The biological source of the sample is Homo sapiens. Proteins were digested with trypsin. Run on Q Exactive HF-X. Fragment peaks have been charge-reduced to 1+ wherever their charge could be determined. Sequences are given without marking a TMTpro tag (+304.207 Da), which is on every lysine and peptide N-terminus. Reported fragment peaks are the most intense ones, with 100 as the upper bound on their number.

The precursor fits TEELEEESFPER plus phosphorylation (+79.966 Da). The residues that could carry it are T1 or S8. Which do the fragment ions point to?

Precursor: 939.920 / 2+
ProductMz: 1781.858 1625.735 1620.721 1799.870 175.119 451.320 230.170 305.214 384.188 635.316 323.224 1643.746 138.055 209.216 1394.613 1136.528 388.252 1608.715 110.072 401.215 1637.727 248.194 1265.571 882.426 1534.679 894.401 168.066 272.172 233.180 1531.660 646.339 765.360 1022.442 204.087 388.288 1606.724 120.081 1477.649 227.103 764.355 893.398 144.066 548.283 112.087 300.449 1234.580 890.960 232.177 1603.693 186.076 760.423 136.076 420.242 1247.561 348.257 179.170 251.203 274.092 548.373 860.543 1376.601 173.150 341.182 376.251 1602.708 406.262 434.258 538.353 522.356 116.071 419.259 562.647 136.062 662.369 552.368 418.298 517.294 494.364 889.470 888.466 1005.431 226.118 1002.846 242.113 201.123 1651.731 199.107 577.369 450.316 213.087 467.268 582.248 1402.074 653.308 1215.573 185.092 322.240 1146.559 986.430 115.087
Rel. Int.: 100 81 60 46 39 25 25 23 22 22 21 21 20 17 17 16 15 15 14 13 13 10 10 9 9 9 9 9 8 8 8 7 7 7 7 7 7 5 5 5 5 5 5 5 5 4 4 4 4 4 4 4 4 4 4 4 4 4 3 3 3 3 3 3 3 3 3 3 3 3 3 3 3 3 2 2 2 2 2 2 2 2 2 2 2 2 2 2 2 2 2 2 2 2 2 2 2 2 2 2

T1, not S8, is consistent with y5 at 635.316, y6 at 764.355 and y8 at 1022.442. The modification lies on T1, hence T[Phospho]EELEEESFPER.

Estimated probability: 99%
Peaks accounted for: 112.09: immonium R-NH3; 120.08: immonium F; 175.12: y1; 305.21: cleaved tag; 384.19: y3-NH3; 401.22: y3; 517.29: b2-H3PO4; 548.28: y4; 635.32: y5; 646.34: b3-H3PO4; 764.36: y6; 888.47: b5-H3PO4; 889.47: b5-H3PO4 isotope; 893.40: y7; 1022.44: y8